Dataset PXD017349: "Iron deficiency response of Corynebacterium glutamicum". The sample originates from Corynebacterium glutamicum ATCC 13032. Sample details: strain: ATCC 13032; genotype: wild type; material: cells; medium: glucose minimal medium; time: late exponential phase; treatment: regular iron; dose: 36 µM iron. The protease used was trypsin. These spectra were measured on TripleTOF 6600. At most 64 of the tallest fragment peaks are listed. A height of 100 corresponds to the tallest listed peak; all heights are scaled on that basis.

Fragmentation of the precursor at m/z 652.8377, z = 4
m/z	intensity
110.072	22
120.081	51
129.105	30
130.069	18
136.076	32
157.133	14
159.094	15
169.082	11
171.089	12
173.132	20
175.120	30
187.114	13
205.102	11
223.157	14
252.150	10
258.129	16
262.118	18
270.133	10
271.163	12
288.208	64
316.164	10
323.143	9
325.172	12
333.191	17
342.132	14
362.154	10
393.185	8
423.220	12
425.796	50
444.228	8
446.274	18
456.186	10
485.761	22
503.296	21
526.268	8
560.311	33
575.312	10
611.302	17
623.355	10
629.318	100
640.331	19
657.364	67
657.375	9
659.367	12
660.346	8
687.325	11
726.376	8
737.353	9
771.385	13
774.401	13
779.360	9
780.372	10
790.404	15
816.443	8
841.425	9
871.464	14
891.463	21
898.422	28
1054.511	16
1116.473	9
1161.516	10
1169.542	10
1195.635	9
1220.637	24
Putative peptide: KGKLTMDDYQGVTVSLTNPGGIGTR (0.90)
PTMs: none
Formula: C111H186N32O38S
Backbone bonds with an ion: 6 of 24
Protein: 2-oxoglutarate dehydrogenase E1/E2 component (odhA, Q8NRC3)
Residues: 242-266
Taxon: Corynebacterium glutamicum
Precursor neutral mass: 2607.322 Da
Order not shown by the fragments: K1-N18, G23-T24
Annotated peaks:
Y immonium: 136.076
y_1: 175.120
y_5++: 252.150
y_3-NH3: 316.164
y_3: 333.191
y_4: 446.274
y_5: 503.296
y_6: 560.311
y_7-NH3: 640.331
y_7: 657.364